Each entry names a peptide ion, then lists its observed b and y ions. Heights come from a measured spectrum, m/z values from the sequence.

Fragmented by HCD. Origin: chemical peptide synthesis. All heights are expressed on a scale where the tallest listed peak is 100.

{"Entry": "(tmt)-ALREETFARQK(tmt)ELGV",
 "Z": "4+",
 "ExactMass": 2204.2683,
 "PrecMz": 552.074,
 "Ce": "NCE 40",
 "mass": [118.086, 175.108, 285.700, 301.207, 350.221, 414.291, 414.742, 435.249, 465.266, 538.801, 565.348, 574.319, 635.697, 638.882, 652.370, 677.730, 689.406, 716.399, 753.927, 818.449],
 "abundance": [29, 57, 71, 100, 29, 57, 57, 43, 43, 71, 29, 57, 14, 71, 29, 57, 100, 29, 43, 43],
 "ion": ["y1", "y2", "b3++", "b1", "b4++", "b2", "b5++", "b9+++", "b6++", "b7++", "y8++", "b8++", "y14+++", "y9++", "b9++", "b13+++", "y10++", "b10++", "y11++", "y12++"]}

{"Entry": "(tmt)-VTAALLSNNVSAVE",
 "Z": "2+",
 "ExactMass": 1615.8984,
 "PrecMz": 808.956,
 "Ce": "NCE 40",
 "mass": [148.060, 247.129, 329.239, 430.286, 501.323, 572.361, 685.445, 798.529, 885.561, 999.604, 1113.646],
 "abundance": [5, 9, 11, 6, 17, 74, 100, 32, 10, 6, 4],
 "ion": ["y1", "y2", "b1", "b2", "b3", "b4", "b5", "b6", "b7", "b8", "b9"]}

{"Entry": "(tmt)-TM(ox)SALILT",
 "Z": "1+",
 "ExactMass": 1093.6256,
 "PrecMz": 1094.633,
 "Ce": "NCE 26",
 "mass": [331.218, 478.253, 565.285, 636.322, 749.406, 862.491, 975.575],
 "abundance": [4, 6, 6, 22, 56, 100, 81],
 "ion": ["b1", "b2", "b3", "b4", "b5", "b6", "b7"]}

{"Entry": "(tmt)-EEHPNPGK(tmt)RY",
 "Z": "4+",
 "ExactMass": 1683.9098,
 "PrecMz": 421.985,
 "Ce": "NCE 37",
 "mass": [182.081, 313.161, 348.224, 354.208, 359.213, 376.734, 418.709, 425.261, 482.282, 488.255, 530.809, 599.338, 625.314, 663.859, 849.514],
 "abundance": [3, 7, 1, 3, 39, 4, 5, 82, 37, 100, 49, 3, 42, 2, 6],
 "ion": ["y1", "b3++", "y3++", "y7+++", "b1", "y4++", "b5++", "y5++", "y6++", "b2", "y7++", "y8++", "b3", "y9++", "y5"]}

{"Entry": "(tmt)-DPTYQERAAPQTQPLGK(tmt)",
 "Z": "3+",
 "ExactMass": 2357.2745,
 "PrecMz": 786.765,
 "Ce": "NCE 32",
 "mass": [322.221, 345.197, 376.276, 433.297, 543.298, 546.381, 549.329, 560.285, 584.848, 595.804, 631.322, 643.434, 698.417, 706.361, 743.878, 762.938, 771.493, 794.402, 826.968, 834.419, 858.431, 872.540, 906.958, 908.499, 963.500, 992.010, 1000.599, 1007.550, 1097.652, 1239.726, 1261.637],
 "abundance": [9, 100, 6, 16, 4, 5, 10, 9, 1, 3, 9, 48, 12, 4, 6, 2, 5, 7, 3, 3, 23, 5, 1, 2, 5, 2, 1, 59, 6, 1, 2],
 "ion": ["y4++", "b1", "y1", "y2", "b3", "y3", "y8++", "b7++", "y9++", "b8++", "b9++", "y4", "y11++", "b4", "b11++", "y12++", "y5", "b12++", "y13++", "b5", "b13++", "y6", "b14++", "y14++", "b15++", "b16++", "y7", "y16++", "y8", "y10", "b9"]}

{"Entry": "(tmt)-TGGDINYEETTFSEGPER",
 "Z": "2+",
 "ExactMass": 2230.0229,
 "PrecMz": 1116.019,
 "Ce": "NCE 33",
 "mass": [175.119, 331.218, 388.239, 401.214, 445.261, 458.236, 560.288, 674.310, 787.415, 821.379, 950.478, 1023.474, 1079.521, 1152.517, 1208.563, 1281.559, 1444.623, 1558.666, 1671.750],
 "abundance": [31, 25, 6, 6, 6, 69, 100, 12, 19, 6, 12, 12, 12, 12, 12, 6, 6, 6, 12],
 "ion": ["y1", "b1", "b2", "y3", "b3", "y4", "b4", "y6", "b6", "y7", "b7", "y9", "b8", "y10", "b9", "y11", "y12", "y13", "y14"]}

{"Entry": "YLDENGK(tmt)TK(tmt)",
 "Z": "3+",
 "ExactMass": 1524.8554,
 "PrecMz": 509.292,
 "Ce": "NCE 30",
 "mass": [277.155, 376.276, 392.182, 417.794, 446.305, 477.323, 503.326, 567.848, 625.361, 681.903],
 "abundance": [6, 12, 4, 2, 14, 6, 16, 17, 100, 15],
 "ion": ["b2", "y1", "b3", "y3++", "y4++", "y2", "y5++", "y6++", "y7++", "y8++"]}

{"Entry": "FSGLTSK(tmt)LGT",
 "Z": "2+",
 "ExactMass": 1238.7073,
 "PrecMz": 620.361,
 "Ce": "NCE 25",
 "mass": [120.066, 177.087, 235.108, 290.171, 292.129, 405.213, 418.258, 475.779, 503.311, 506.261, 532.321, 546.827, 560.832, 647.429, 734.461, 835.509, 948.593, 950.551, 1005.614, 1092.646],
 "abundance": [3, 4, 23, 14, 40, 28, 7, 15, 6, 14, 13, 7, 6, 22, 62, 100, 4, 14, 11, 2],
 "ion": ["y1", "y2", "b2", "y3", "b3", "b4", "y6++", "b7++", "y8++", "b5", "b8++", "y9++", "b9++", "y4", "y5", "y6", "y7", "b7", "y8", "y9"]}